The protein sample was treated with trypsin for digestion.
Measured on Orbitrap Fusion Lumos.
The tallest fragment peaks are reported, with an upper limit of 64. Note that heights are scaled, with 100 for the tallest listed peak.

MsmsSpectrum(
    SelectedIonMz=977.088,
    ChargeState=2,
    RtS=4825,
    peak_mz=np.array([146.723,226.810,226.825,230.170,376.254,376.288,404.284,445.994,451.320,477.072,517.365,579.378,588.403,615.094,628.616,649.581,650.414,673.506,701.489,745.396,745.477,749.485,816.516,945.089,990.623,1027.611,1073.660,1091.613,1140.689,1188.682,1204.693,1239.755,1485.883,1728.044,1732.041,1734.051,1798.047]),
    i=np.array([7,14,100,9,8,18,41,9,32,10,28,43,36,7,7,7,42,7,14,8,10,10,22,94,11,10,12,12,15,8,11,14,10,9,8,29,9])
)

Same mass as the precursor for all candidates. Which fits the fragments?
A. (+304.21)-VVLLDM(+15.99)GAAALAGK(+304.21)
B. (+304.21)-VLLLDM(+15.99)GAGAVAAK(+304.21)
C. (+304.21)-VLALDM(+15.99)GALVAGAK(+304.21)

The answer is C. b and y ions matched in the spectrum: 3 for A, 3 for B and 12 for C.

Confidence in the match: firm, 99%
Assignments: 376.288 = a1+; 404.284 = b1+; 451.320 = y1+; 517.365 = b2+; 579.378 = y3+; 588.403 = b3+; 650.414 = y4+; 701.489 = b4+; 749.485 = y5+; 816.516 = b5+; 945.089 = parent-CH4SO++; 990.623 = y8+; 1027.611 = b8-CH4SO+; 1073.660 = y9-CH4SO+; 1091.613 = b8+; 1140.689 = b9-CH4SO+; 1204.693 = b9+